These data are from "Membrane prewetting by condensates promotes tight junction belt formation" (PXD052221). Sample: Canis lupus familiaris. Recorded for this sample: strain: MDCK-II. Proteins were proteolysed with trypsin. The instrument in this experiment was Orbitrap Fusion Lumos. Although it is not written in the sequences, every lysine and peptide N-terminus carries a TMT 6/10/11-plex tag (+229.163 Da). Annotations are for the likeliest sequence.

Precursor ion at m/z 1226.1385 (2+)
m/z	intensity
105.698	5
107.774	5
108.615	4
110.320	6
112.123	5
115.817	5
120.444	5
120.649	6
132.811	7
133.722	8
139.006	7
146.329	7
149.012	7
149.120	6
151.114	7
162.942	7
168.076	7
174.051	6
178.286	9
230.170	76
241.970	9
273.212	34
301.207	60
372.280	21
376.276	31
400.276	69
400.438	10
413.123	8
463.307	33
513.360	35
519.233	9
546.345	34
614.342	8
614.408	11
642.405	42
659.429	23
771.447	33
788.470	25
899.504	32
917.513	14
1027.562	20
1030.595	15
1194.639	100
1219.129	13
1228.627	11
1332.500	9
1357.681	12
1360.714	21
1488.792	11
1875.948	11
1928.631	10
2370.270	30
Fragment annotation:
y1 +K: 376.276
y2 +S: 463.307
b1 +A: 301.207
b2 +V: 400.276
b3 +L: 513.360
b4 +E: 642.405
b5 +E: 771.447
b6 +Q: 899.504
b7 +Q: 1027.562
b10 +GGS: 1228.627
b11 +E: 1357.681
y3-64: 546.345
y4-64: 659.429
y5-64: 788.470
y6-64: 917.513
y7-64: 1030.595
y11-64: 1360.714
a1: 273.212
a2: 372.280
a4: 614.408
intact tag: 230.170
Plausible peptides:
1) AVLEEQQGGSELEELM[+15.9949]SK: confident, 99%
Modifications: oxidation on M16
Monoisotopic mass: 2450.2616 Da
Explained intensity: 65%
Backbone bonds with an ion: 11 of 17
Order taken from the database: G8-S10, L12-M16